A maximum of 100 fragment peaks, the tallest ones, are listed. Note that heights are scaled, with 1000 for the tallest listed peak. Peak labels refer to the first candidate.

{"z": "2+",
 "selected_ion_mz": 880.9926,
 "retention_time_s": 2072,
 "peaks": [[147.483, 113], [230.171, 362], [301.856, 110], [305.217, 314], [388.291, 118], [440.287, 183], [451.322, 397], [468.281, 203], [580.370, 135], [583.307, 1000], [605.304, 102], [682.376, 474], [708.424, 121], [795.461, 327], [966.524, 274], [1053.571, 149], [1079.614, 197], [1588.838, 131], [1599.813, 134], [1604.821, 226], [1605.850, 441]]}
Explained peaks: 451.322 is y1, 580.370 is y2, 708.424 is y3, 966.524 is y6, 1079.614 is y7, 468.281 is b1, 583.307 is b2, 682.376 is b3, 795.461 is b4, 1053.571 is b7, 440.287 is a1, 305.217 is tag ion
Rank 1: (tmtpro)-YDVLSGNQEK(tmtpro)
Estimated probability: 0.99
PTMs: a TMTpro tag on the N-terminus and a TMTpro tag on K10
Formula: C65[13C]14H127N15[15N]4O25
Monoisotopic mass: 1759.9602 Da
Backbone bonds with an ion: 7 of 9
Organism: Mus musculus
Precursor neutral mass: 1759.971 Da
Residues whose order the peaks leave open: S5-N7

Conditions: This one is from Mus musculus. Conditions of this sample: material: medial prefrontal cortex. Protein cleavage by trypsin. Mass spectrometer: Orbitrap Fusion Lumos.